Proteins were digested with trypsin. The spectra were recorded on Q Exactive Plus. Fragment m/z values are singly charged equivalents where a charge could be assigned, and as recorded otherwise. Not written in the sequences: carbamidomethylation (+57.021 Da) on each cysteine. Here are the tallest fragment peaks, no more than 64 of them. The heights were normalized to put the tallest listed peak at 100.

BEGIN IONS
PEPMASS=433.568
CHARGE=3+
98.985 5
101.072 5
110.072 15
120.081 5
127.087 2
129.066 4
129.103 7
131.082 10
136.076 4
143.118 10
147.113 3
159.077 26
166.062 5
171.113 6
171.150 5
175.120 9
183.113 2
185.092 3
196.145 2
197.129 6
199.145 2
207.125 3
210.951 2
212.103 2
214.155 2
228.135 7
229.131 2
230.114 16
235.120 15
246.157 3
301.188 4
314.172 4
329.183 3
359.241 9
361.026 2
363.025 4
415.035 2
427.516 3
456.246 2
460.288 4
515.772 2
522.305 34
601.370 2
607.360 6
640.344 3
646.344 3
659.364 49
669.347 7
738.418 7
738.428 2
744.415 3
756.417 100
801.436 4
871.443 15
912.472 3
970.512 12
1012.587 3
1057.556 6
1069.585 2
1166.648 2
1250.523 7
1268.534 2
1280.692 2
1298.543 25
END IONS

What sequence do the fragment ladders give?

The neutral mass of the precursor (m/z 433.568, 3+) is 1297.682 Da.

In the y series, reading runs from the C-terminus and begins at water plus a proton (19.018):
y1 175.120: +156.102 = R
y2 246.157: +71.037 = A
y3 359.241: +113.084 = L/I
y4 522.305: +163.064 = Y
y5 659.364: +137.059 = H
y6 756.417: +97.053 = P
y7 871.443: +115.026 = D
y8 970.512: +99.069 = V
y9 1069.585: +99.073 = V
MH+ exceeds the last y ion by 229.10, corresponding to a gap that fits Q + T (order open)

b ladder as read from the N-terminus, with a proton (1.007) as the base:
b2 159.077: +158.070 = a gap that fits A + S, or G + T (order open)
b3 230.114: +71.037 = A
b4 329.183: +99.069 = V

From these steps alone: <gap 158.070>AVVDPHYLAR. Read L as L or I.

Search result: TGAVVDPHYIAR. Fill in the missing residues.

The gap of 158.070 is TG, calculated 158.069.
Peptide mass: 1297.678 Da (calculated).

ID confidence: 0.99
Annotation: 101.072: GA-CO internal | 110.072: H immonium | 129.066: GA internal | 131.082: a(2) | 136.076: Y immonium | 143.118: AV-CO internal | 159.077: b(2) | 171.113: AV internal | 171.150: VV-CO internal | 175.120: y(1) | 199.145: VV internal | 207.125: PH-CO internal | 212.103: b(3)-H2O | 228.135: GAV internal | 229.131: y(2)-NH3 | 230.114: b(3) | 235.120: PH internal | 246.157: y(2) | 301.188: a(4) | 314.172: VVD internal | 329.183: b(4) | 359.241: y(3) | 522.305: y(4) | 659.364: y(5) | 756.417: y(6) | 871.443: y(7) | 970.512: y(8) | 1069.585: y(9)